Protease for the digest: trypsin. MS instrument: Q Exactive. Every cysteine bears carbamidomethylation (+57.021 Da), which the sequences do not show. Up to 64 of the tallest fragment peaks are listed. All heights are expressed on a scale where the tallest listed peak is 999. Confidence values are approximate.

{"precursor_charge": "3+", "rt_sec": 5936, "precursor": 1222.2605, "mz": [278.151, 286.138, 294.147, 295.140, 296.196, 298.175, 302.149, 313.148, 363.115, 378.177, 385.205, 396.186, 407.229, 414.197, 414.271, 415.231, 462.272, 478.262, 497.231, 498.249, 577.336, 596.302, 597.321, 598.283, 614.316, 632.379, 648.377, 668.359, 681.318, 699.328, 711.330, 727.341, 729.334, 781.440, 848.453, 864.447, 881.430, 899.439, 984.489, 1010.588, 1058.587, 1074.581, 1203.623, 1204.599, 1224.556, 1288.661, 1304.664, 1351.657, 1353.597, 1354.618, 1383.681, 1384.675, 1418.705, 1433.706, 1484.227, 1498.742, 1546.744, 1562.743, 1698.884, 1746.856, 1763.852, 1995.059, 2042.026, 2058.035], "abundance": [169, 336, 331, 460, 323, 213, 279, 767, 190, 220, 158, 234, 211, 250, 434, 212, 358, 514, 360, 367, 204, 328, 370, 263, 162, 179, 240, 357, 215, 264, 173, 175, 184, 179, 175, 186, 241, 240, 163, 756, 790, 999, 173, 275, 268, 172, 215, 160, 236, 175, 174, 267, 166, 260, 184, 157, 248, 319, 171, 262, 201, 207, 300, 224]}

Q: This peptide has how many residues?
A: The peptide has 34 residues.

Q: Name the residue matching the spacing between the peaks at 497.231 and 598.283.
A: Taking the difference yields 101.052, in agreement with threonine (T), residue mass 101.048.

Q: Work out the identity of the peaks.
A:
y2	294.147
y3	407.229
y4	478.262
y5	577.336
y6	648.377
y8	864.447
y10	1074.581
y11	1203.623
y12	1304.664
y13	1433.706
y14	1562.743
y19	2058.035
y25 2+	1383.681
b3	286.138
b5	497.231
b6	598.283
b7	699.328
b9	899.439
y4-CH4SO	414.271
y10-CH4SO	1010.588
b7-H2O	681.318
b9-H2O	881.430
PNT-H2O internal	295.140
PVV internal	296.196
PLS internal	298.175
VMA internal	302.149
PNT internal	313.148
MAC internal	363.115
PNTT internal	414.197
PLSEAV internal	597.321

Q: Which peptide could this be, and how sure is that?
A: GLDPNTTTVMACMSKPVVSIEETEPLSEAVALM(ox)K
Estimated probability: 0.99
Close rivals: none found

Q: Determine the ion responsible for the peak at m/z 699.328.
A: mz=699.328; ion=b7; description=the first 7 residues (GLDPNTT), charge 1+

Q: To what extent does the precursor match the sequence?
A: From the calculated m/z, 1222.2658, an error of -4.3 ppm follows.

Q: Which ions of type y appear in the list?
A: y2, y3, y4, y5, y6, y8, y10, y11, y12, y13, y14, y19 and y25.

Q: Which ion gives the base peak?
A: The peak at m/z 1074.581 is y10: the last 10 residues (PLSEAVALMK), charge 1+.